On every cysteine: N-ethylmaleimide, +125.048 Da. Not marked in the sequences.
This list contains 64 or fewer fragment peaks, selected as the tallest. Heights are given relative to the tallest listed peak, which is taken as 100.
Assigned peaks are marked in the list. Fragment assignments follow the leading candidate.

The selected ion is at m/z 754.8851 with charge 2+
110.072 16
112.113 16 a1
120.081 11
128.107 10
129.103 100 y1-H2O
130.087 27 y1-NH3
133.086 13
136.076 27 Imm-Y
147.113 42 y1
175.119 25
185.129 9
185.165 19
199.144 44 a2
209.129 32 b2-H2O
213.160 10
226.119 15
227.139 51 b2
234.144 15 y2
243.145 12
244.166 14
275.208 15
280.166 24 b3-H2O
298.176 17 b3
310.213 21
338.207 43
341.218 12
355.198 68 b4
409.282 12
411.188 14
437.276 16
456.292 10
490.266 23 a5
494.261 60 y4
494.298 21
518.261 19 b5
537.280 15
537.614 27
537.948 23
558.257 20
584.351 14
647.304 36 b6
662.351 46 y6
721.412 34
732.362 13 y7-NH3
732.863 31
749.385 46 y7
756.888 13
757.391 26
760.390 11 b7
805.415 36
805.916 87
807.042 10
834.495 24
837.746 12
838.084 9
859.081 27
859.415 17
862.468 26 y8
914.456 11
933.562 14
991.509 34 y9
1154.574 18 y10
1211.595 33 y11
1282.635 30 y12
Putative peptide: (+26.02)-LSAGYELSPAPYSK
How sure: strong, 90%
Modifications: an acetaldehyde adduct on the N-terminus
Theoretical neutral mass: 1507.7559 Da
Share of listed intensity explained: 53%
Protein: Isoleucine--tRNA ligase, cytoplasmic (IleRS, Q8MSW0)
Residues: 1195-1208
Neutral mass: 1507.756 Da
Stretches of unproven order: L1-S2, P9-A10, P11-Y12

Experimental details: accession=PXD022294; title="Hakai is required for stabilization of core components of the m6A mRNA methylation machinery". Species: Drosophila melanogaster. Sample details: strain: S2R+; material: cells; genotype: control knockdown (lacZ dsRNA). The digestion used trypsin. Spectra from Q Exactive Plus, fragmentation method HCD.